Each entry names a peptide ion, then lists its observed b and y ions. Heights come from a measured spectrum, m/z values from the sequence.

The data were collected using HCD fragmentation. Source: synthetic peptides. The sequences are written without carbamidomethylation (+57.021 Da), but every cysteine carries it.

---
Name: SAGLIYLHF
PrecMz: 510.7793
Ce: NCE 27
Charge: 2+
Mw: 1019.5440
mz_array: [862.482, 692.377, 579.293, 159.076, 216.098, 303.145, 329.182, 416.229, 805.461, 442.266, 346.692, 933.519, 166.086, 403.234, 431.745, 855.472]
intensity_array: [100, 92, 53, 52, 52, 49, 34, 17, 11, 7, 5, 5, 4, 3, 1, 1]
annotation: ["y_7", "y_5", "y_4", "b_2", "b_3", "y_2", "b_4", "y_3", "y_6", "b_5", "y_5^2", "y_8", "y_1", "y_6^2", "y_7^2", "b_8"]

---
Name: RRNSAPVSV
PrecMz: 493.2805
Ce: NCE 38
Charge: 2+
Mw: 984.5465
mz_array: [341.691, 205.118, 391.225, 434.741, 293.164, 118.086, 585.322, 257.646, 401.239, 472.277, 682.374, 781.443, 427.252, 313.210, 514.284, 829.453]
intensity_array: [100, 72, 45, 35, 23, 20, 18, 17, 15, 8, 8, 8, 7, 5, 5, 3]
annotation: ["b_6^2", "y_2", "b_7^2", "b_8^2", "b_5^2", "y_1", "b_5", "b_4^2", "y_4", "y_5", "b_6", "b_7", "b_3", "b_2", "b_4", "y_8"]

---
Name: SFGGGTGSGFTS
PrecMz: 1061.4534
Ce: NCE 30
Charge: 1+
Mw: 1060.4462
mz_array: [827.353, 349.151, 507.220, 564.241, 555.241, 406.172, 292.129, 708.295, 207.098, 713.310]
intensity_array: [100, 76, 72, 63, 61, 57, 52, 52, 35, 35]
annotation: ["y_10", "b_4", "b_6", "b_7", "y_6", "b_5", "b_3", "b_9", "y_2", "y_8"]

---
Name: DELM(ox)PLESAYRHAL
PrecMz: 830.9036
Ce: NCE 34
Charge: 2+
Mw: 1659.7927
mz_array: [1156.611, 245.077, 358.161, 817.432, 946.474, 578.809, 340.198, 505.196, 1059.558, 659.362, 730.399, 652.327, 496.299, 132.102, 203.139, 1303.646, 473.741, 661.308]
intensity_array: [100, 85, 59, 36, 25, 18, 13, 10, 10, 8, 8, 7, 6, 2, 2, 2, 1, 1]
annotation: ["y_10", "b_2", "b_3", "y_7", "y_8", "y_10^2", "y_3", "b_4", "y_9", "y_5", "y_6", "y_11^2", "y_4", "y_1", "y_2", "y_11", "y_8^2", "b_11^2"]

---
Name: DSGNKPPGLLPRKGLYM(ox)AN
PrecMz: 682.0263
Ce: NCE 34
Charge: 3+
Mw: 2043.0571
mz_array: [133.061, 771.927, 204.098, 203.066, 374.131, 723.400, 866.437, 351.133, 753.353, 599.278, 502.226, 1065.551, 260.088, 765.941, 847.473, 533.279, 433.722, 921.506, 377.180, 920.991, 956.509, 979.521, 680.888, 709.399, 514.197]
intensity_array: [100, 64, 42, 38, 36, 22, 22, 15, 14, 12, 11, 9, 8, 8, 8, 7, 6, 6, 4, 4, 4, 4, 3, 3, 2]
annotation: ["y_1", "y_14^2", "y_2", "b_2", "b_4", "y_13^2", "b_9", "y_3", "b_8", "b_6", "b_5", "y_9", "b_3", "b_15^2", "b_16^2", "y_9^2", "b_9^2", "y_17^2", "b_8^2", "b_17^2", "b_18^2", "b_10", "b_13^2", "b_14^2", "y_4"]

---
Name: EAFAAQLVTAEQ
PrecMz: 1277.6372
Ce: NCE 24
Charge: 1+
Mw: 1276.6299
mz_array: [830.441, 731.372, 931.488, 1131.568, 1002.525, 618.288, 660.356, 788.415, 490.230, 448.204, 348.155]
intensity_array: [100, 65, 41, 40, 26, 19, 12, 8, 7, 6, 3]
annotation: ["b_8", "b_7", "b_9", "b_11", "b_10", "b_6", "y_6", "y_7", "b_5", "y_4", "b_3"]

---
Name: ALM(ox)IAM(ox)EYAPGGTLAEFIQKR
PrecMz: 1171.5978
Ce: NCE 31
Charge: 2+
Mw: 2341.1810
mz_array: [1316.732, 1387.769, 332.164, 1550.833, 1679.875, 516.285, 691.425, 175.119, 1219.679, 431.272, 445.248, 792.363, 955.426, 1026.464, 303.214, 544.357, 658.870, 663.320, 820.468, 1004.589, 1826.911, 1897.948, 185.128, 913.959, 949.477, 1006.019, 1079.537, 1105.636]
intensity_array: [100, 33, 21, 18, 10, 8, 7, 6, 6, 5, 5, 5, 4, 4, 3, 3, 3, 3, 3, 3, 3, 3, 2, 2, 2, 2, 2, 1]
annotation: ["y_12", "y_13", "b_3", "y_14", "y_15", "b_5", "y_5", "y_1", "y_11", "y_3", "b_4", "b_7", "b_8", "b_9", "y_2", "y_4", "y_12^2", "b_6", "y_6", "y_8", "y_16", "y_17", "b_2", "y_16^2", "y_17^2", "y_18^2", "y_19^2", "y_9"]

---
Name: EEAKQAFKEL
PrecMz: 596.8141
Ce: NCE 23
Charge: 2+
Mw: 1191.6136
mz_array: [531.267, 467.771, 932.484, 804.389, 389.239, 261.145, 934.536, 259.092, 532.293, 607.345, 735.404, 536.308, 466.745, 657.320, 863.499, 458.225, 586.283, 330.130, 432.253, 1061.526]
intensity_array: [100, 41, 40, 26, 21, 17, 16, 14, 14, 13, 13, 12, 10, 10, 9, 7, 7, 5, 3, 3]
annotation: ["b_9^2", "y_8^2", "b_8", "b_7", "y_3", "y_2", "y_8", "b_2", "y_9^2", "y_5", "y_6", "y_4", "b_8^2", "b_6", "y_7", "b_4", "b_5", "b_3", "y_7^2", "b_9"]

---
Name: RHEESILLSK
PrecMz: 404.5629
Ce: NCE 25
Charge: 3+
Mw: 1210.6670
mz_array: [460.313, 276.630, 234.145, 320.146, 347.229, 639.284, 294.167, 752.369, 660.429, 212.109, 147.113, 376.688, 433.230, 865.453, 423.210, 573.397, 147.587, 552.253, 230.660, 789.472, 287.202, 489.772, 533.288, 330.718, 918.514, 978.537, 528.290]
intensity_array: [100, 83, 77, 66, 61, 60, 51, 45, 38, 35, 34, 25, 24, 24, 22, 20, 19, 15, 9, 9, 5, 4, 3, 2, 2, 2, 1]
annotation: ["y_4", "b_4^2", "y_2", "b_5^2", "y_3", "b_5", "b_2", "b_6", "y_6", "b_3^2", "y_1", "b_6^2", "b_7^2", "b_7", "b_3", "y_5", "b_2^2", "b_4", "y_4^2", "y_7", "y_5^2", "b_8^2", "b_9^2", "y_6^2", "y_8", "b_8", "y_9^2"]